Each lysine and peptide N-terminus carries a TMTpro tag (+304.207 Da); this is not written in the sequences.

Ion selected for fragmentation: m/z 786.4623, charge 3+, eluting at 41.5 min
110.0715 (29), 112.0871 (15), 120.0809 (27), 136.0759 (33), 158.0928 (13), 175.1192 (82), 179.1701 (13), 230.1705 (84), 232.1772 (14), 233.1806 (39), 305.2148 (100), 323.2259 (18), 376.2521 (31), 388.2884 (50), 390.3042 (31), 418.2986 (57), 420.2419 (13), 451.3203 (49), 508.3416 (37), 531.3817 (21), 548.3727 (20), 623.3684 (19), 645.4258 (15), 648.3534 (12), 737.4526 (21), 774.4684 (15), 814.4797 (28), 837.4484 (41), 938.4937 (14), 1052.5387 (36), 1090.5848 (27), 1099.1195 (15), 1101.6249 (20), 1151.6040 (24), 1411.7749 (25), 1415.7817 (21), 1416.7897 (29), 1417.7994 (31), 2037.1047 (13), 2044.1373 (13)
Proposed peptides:
1. ILNEKVNTPTTTVYR [secure]
Modifications: only the fixed ones
Molecular formula: C93[13C]14H179N23[15N]4O31
Backbone bonds with an ion: 9 of 14
Protein: Threonine--tRNA ligase 1, cytoplasmic (TARS1, P26639)
Precursor neutral mass: 2356.365 Da
Residues the ladder does not order: P9-Y14
Explained peaks:
- imm. R-NH3, 112.0871
- imm. Y, 136.0759
- y1-NH3, 158.0928
- y1, 175.1192
- intact tag, 305.2148
- a1, 390.3042
- b1, 418.2986
- b2, 531.3817
- b3, 645.4258
- b4, 774.4684
- y7, 837.4484
- y8, 938.4937
- y9, 1052.5387
- y10, 1151.6040

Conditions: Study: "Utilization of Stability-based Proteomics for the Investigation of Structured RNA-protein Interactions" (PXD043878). Material from Homo sapiens was analysed. Sample conditions: strain: LNCaP; material: nuclear lysate. Enzyme: trypsin. The fragmentation method was HCD, and the measurements were made on Orbitrap Exploris 480.